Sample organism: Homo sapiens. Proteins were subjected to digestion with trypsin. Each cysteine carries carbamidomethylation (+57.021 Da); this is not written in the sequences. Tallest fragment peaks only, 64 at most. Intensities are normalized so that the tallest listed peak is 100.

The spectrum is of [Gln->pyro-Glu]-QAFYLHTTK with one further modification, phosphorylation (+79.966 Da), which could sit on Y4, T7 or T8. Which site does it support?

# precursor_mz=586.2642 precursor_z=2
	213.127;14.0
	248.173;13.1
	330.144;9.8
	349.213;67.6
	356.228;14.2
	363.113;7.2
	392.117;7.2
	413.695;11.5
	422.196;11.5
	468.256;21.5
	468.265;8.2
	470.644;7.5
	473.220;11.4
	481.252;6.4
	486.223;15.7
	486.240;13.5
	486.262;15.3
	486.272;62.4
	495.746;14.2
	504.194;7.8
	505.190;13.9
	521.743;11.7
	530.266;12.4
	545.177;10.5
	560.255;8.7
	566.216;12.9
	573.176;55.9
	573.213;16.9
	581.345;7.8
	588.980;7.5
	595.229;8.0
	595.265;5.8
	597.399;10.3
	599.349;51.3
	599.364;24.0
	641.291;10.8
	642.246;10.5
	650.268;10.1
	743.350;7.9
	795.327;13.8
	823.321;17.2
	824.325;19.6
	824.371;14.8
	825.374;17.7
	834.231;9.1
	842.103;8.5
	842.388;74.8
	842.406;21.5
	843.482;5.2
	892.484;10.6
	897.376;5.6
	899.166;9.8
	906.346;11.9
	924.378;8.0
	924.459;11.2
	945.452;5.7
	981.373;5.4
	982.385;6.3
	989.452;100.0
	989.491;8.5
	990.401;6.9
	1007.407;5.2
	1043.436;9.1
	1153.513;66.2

Modified at Y4: [Gln->pyro-Glu]-QAFY[Phospho]LHTTK. With the modification on Y4 there is a fit to y3 at 349.213, b4 at 573.176 and y5 at 599.349; with it on T7 there is not. y3 at 349.213, b4 at 573.176 and y5 at 599.349 can be matched with the modification on Y4, but not with it on T8.

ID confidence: almost certain, 99%
Matched peaks: 989.45 -> y7, 842.39 -> y6, 349.21 -> y3, 573.18 -> b4, 599.35 -> y5, 468.26 -> y4-H2O, 823.32 -> b6, 486.22 -> y7-H2O 2+, 486.26 -> y4, 824.37 -> y6-H2O, 795.33 -> a6, 906.35 -> b7-H2O, 521.74 -> y8-H2O 2+, 545.18 -> a4, 330.14 -> b3, 595.23 -> internal Y[Phospho]LHT, 924.38 -> b7, 504.19 -> internal FY[Phospho]L, 581.35 -> y5-H2O, 1007.41 -> b8-H2O